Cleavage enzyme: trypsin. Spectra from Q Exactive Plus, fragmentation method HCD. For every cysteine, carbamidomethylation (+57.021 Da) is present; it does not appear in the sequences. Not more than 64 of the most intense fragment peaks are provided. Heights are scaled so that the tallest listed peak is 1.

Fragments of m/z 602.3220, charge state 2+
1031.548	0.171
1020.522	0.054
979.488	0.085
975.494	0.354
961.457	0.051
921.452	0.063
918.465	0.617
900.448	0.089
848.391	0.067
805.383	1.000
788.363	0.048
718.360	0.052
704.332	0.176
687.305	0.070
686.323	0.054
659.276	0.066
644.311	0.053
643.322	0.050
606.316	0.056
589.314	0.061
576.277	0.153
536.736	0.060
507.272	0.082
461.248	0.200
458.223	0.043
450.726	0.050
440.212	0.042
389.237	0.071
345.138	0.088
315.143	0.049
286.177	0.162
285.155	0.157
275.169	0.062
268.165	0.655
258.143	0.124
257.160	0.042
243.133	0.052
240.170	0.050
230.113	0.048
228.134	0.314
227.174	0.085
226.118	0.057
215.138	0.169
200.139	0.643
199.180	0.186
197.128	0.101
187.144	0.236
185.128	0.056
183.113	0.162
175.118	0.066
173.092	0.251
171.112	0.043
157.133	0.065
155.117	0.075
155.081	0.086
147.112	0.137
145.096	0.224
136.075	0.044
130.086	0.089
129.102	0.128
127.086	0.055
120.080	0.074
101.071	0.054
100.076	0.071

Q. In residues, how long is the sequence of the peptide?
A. The peptide is 10 residues long.

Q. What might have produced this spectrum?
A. ATILTQDWQK
Probability: 99%

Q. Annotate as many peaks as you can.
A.
mz,ion
101.07,imm. Q
129.10,y(1)-18
130.09,y(1)-17
145.10,a(2)
147.11,y(1)
155.08,b(2)-18
173.09,b(2)
187.14,int. TI-28
197.13,int. TI-18
199.18,int. IL-28
215.14,int. TI
227.17,int. IL
230.11,int. TQ
257.16,y(2)-18
258.14,y(2)-17
268.17,b(3)-18
275.17,y(2)
286.18,b(3)
315.14,int. WQ
345.14,int. TQD
450.73,y(7)-18^2
458.22,int. LTQD
461.25,y(3)
507.27,y(8)-18^2
576.28,y(4)
686.32,y(5)-18
687.31,y(5)-17
704.33,y(5)
788.36,y(6)-17
805.38,y(6)
900.45,y(7)-18
918.47,y(7)
1031.55,y(8)

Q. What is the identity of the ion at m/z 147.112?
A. For m/z 147.112, the assignment is y(1): the last residue (K), charge 1+.

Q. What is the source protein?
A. POTRA domain-containing protein (AXG93_4182s1260, A0A176VE19), residues 238 to 247 (not unique: other genes encoding it, 1).

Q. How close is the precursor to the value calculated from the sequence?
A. Calc. m/z 602.3220, error -0.1 ppm.